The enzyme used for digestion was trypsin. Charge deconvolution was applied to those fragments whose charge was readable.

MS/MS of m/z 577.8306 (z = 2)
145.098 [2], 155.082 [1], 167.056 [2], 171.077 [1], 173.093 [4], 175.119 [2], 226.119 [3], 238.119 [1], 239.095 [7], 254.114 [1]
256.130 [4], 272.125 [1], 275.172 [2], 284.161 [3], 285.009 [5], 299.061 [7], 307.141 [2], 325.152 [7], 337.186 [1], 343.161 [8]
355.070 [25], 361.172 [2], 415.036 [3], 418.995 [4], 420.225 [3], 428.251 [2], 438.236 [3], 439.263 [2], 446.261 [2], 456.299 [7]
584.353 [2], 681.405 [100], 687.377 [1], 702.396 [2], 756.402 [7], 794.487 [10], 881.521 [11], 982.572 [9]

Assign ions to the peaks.
145.10 a2, 155.08 b2-H2O, 173.09 b2, 175.12 y1, 226.12 internal-PQ, 256.13 b3-H2O, 343.16 b4-H2O, 361.17 b4, 439.26 y4-NH3, 584.35 y5, 681.41 y6, 794.49 y7, 881.52 y8, 982.57 y9

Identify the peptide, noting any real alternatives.
* ATTSLPQPIAR - near certain, 99%